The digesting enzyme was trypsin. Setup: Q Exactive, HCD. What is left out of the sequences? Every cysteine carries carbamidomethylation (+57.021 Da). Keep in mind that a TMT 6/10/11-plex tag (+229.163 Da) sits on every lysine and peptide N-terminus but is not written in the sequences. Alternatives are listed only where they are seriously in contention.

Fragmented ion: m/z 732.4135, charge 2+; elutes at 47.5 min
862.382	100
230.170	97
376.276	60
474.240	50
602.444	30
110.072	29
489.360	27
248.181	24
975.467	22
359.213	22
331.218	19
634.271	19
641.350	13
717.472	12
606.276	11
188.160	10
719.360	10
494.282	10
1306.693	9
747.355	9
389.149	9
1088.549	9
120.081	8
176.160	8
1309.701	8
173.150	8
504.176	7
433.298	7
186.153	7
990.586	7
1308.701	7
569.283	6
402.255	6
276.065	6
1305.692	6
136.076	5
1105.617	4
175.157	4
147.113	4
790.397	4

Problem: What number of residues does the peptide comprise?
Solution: 8 residues in total.

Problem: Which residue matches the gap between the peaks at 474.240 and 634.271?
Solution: gap=160.031; residue=cysteine (C) with carbamidomethylation; residue mass=160.031

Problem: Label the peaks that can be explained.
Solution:
ion	m/z
b_5	862.382
whole tag	230.170
y_1	376.276
b_2	474.240
y_3	602.444
y_2	489.360
b_6	975.467
b_1	359.213
a_1	331.218
b_3	634.271
y_4	717.472
a_3	606.276
a_4	719.360
b_4	747.355
internal-DCL	389.149
b_7	1088.549
internal-DCLD	504.176
y_6	990.586
internal-DC	276.065
y_7	1105.617

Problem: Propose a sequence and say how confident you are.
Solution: EDCLDIIK, probability 99%